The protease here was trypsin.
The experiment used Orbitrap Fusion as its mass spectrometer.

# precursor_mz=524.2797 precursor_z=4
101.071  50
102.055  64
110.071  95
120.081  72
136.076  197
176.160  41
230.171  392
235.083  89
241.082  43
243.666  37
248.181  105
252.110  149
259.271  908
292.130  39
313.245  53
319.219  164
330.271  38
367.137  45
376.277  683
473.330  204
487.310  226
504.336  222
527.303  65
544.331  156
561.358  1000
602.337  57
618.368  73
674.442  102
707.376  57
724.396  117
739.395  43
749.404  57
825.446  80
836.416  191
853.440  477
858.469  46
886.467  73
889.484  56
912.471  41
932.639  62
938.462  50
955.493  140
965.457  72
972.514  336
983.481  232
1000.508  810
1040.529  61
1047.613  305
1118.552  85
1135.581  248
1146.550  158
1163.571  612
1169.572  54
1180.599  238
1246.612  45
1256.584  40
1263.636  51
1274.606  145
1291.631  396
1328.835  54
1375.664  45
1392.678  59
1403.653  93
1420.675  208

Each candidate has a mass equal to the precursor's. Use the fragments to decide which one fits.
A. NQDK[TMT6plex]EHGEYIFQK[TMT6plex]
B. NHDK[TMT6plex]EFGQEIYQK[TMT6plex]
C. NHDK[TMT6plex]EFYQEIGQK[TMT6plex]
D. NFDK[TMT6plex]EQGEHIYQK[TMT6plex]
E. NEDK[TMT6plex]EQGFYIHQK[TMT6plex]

It's C: NHDK[TMT6plex]EFYQEIGQK[TMT6plex]. The counts of b and y ions that match are 2 for A, 7 for B, 12 for C, 2 for D and 2 for E.

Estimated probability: 0.99
Marked peaks:
101.071 immonium Q
102.055 immonium E
110.071 immonium H
120.081 immonium F
136.076 immonium Y
230.171 tag ion
235.083 b2-NH3
252.110 b2
292.130 YQ internal
367.137 b3
376.277 y1
487.310 y2-NH3
504.336 y2
544.331 y3-NH3
561.358 y3
602.337 DK[TMT6plex]E internal
674.442 y4
707.376 b4-NH3
724.396 b4
739.395 HDK[TMT6plex]E internal
749.404 DK[TMT6plex]EF internal
825.446 a5
836.416 b5-NH3
853.440 b5
972.514 a6
983.481 b6-NH3
1000.508 b6
1135.581 a7
1146.550 b7-NH3
1163.571 b7
1263.636 a8
1274.606 b8-NH3
1291.631 b8
1392.678 a9
1403.653 b9-NH3
1420.675 b9